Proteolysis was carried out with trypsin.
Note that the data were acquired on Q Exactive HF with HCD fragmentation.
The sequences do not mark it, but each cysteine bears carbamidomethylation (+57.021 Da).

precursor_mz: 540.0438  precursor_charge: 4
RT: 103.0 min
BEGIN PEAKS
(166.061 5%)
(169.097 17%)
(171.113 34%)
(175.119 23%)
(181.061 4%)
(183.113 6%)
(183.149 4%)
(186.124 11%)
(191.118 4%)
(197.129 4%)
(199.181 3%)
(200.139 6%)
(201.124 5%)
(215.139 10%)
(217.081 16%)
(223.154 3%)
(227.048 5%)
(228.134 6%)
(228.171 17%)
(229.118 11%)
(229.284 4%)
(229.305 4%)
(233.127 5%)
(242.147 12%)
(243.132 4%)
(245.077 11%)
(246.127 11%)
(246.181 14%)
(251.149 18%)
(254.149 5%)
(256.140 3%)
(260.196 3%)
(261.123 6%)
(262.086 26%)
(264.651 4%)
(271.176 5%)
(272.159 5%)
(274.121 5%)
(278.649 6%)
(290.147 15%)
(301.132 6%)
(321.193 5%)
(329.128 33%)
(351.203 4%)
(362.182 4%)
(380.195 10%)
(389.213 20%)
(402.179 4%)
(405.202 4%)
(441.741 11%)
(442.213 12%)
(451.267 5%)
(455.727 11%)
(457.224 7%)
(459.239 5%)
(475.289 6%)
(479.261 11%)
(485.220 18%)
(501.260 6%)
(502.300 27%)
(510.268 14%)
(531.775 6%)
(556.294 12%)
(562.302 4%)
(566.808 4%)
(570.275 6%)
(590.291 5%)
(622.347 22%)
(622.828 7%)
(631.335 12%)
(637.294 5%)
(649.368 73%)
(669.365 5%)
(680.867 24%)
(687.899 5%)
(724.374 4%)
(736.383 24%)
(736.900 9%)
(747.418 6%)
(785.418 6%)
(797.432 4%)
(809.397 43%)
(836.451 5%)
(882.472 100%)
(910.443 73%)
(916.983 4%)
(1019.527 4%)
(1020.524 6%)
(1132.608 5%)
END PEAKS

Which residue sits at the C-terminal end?
Lysine (K)

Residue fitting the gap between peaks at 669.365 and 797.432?
They sit 128.067 apart, and that matches glutamine (Q) (residue mass 128.059).

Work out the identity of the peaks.
y(2)+ +VK at 246.181, y(4)+ +TQ at 475.289, y(5)+ +F at 622.347, y(6)+ +Y at 785.418, y(7)+ +P at 882.472, y(7)++ at 441.741, y(8)+ +H at 1019.527, y(8)++ at 510.268, y(9)+ +L at 1132.608, y(9)++ at 566.808, y(10)++ +E at 631.335, y(11)++ +V at 680.867, y(15)++ at 916.983, b(2)+ +VK at 228.171, b(5)+ +PAC at 556.294, b(5)++ at 278.649, b(6)+ +L at 669.365, b(7)+ +Q at 797.432, y(8)-H2O++ at 501.260, y(10)-NH3++ at 622.828, y(12)-NH3++ at 736.383, y(17)-H2O++ at 1020.524, PAC internal at 329.128, ELH-H2O internal at 362.182, ELH internal at 380.195, CLQ internal at 402.179, PACL internal at 442.213, KPAC internal at 457.224, VELH internal at 479.261, PYFTQ internal at 637.294

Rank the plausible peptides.
VKPACLQVELHPYFTQVK (prob. 99%)

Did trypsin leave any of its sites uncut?
Count: 0.